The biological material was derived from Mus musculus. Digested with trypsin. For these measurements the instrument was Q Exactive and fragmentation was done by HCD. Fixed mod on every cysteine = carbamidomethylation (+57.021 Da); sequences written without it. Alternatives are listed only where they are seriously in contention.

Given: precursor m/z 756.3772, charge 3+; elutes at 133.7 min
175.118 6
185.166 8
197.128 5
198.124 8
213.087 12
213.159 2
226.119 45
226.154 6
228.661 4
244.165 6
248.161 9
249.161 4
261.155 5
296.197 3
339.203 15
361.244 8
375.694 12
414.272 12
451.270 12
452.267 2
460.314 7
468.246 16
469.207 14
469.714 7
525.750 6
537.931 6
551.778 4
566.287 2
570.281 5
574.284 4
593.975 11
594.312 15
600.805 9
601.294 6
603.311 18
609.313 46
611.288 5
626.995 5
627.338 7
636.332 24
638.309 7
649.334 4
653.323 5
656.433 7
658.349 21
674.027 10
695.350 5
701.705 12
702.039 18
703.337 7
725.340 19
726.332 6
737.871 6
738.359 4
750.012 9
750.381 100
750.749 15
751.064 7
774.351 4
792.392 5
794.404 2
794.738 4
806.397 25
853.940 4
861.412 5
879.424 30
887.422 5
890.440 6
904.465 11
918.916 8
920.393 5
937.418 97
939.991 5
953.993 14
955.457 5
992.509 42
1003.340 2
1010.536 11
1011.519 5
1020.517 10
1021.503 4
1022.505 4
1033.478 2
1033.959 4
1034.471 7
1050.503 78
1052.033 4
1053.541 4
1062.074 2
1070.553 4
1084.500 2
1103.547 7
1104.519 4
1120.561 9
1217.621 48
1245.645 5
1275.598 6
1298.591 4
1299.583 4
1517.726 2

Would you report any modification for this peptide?
No, none to report.

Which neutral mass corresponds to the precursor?
Using (m/z − 1.00728) × 3, the mass is 2266.110 Da.

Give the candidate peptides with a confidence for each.
YYRQNPDIPQLEPSDYLR (confidence 0.99)

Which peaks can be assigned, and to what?
y1 175.118, int(PQ-CO) 198.124, int(PD) 213.087, int(PQ) 226.119, int(IPQ) 339.203, y6++ 375.694, y3 451.270, int(PQLE) 468.246, b7++ 469.207, b8++ 525.750, y9-H2O++ 551.778, y4 566.287, b9++ 574.284, y10-NH3++ 600.805, y10++ 609.313, b4 611.288, b10++ 638.309, y5 653.323, b5 725.340, y6 750.381, y7-H2O 861.412, y7 879.424, b7-NH3 920.393, b7 937.418, y8 992.509, a8 1022.505, b8-NH3 1033.478, b8 1050.503, y9-NH3 1103.547, y9 1120.561, y10 1217.621, b10 1275.598, b12 1517.726

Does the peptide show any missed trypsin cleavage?
1 missed: after R3.

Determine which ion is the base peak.
m/z 750.381 is due to y6, that is, the last 6 residues (PSDYLR), charge 1+.

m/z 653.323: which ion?
What appears at m/z 653.323 is y5, namely the last 5 residues (SDYLR), charge 1+.